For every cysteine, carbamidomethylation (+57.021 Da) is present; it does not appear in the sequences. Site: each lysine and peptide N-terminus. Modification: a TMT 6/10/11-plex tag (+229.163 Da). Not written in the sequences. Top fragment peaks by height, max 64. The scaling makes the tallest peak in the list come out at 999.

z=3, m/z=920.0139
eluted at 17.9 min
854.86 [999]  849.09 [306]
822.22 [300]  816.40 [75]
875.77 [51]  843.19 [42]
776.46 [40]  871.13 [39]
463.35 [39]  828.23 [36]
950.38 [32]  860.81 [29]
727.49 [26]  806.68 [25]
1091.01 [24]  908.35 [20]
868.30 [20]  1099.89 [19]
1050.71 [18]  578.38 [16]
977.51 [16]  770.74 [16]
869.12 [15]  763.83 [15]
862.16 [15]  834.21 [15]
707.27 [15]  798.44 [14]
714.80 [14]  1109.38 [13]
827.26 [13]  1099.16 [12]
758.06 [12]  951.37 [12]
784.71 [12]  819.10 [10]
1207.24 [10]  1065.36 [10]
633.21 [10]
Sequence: QNGS[Phospho]NDS[Phospho]DRYS[Phospho]DNEEDSK (80%) / something else (20%)
Ions assigned:
m/z 463.35: y2
m/z 727.49: y10-98^2+
m/z 776.46: y10^2+
m/z 868.30: y12-98^2+
m/z 950.38: y6
m/z 951.37: y6 isotope
m/z 1091.01: b15^2+

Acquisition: Source species: Homo sapiens. The sample: strain: HEK293T; material: cells; extract: phosphopeptide enrichment (Fe-NTA); fraction: 1. Enzymatic digestion was performed using trypsin. Instrument: Orbitrap Fusion Lumos (fragmentation by CID). Fragment masses are of low resolution, good to about 0.5 m/z.